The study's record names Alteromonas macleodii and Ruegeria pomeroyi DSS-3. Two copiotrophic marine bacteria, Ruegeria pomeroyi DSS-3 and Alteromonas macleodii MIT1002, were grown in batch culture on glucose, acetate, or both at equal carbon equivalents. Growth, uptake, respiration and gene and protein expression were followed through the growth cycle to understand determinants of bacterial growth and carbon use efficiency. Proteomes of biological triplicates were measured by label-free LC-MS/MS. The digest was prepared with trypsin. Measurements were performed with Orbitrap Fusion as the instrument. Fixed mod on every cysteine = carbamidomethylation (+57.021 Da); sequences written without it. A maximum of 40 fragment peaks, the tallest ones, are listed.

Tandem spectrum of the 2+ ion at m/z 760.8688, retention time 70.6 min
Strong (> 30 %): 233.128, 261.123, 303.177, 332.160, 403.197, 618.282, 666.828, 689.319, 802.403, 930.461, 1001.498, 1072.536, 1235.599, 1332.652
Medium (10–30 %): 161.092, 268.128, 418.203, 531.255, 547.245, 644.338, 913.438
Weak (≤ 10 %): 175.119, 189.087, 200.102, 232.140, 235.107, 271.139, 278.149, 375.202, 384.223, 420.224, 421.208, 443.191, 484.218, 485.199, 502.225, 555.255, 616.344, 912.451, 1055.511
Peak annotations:
175.119	y1
232.140	y2
303.177	y3
418.203	y4
547.245	y5
618.282	y6
689.319	y7
802.403	y8
930.461	y9
1001.498	y10
1072.536	y11
1235.599	y12
1332.652	y13
666.828	y13++
189.087	b2
912.451	y9-H2O
913.438	y9-NH3
1055.511	y11-NH3
268.128	b3-H2O
502.225	b5-H2O
161.092	a2
200.102	internal-AQ
233.128	internal-PY-CO
235.107	internal-YA
261.123	internal-PY
271.139	internal-AAQ
332.160	internal-PYA
384.223	internal-AAQL
403.197	internal-PYAA
531.255	internal-PYAAQ
644.338	internal-PYAAQL
Call: STPYAAQLAAEDAGR (99%)
Modified residues: none; Formula: C64H101N19O24; Explained intensity: 95%; Bond coverage: 13 of 14; Source protein: Small ribosomal subunit protein uS11 (rpsK, Q5LW33); Residues: 59-73; Taxon: Ruegeria pomeroyi; Observed mass: 1519.723 Da; Stretches of unproven order: S1-T2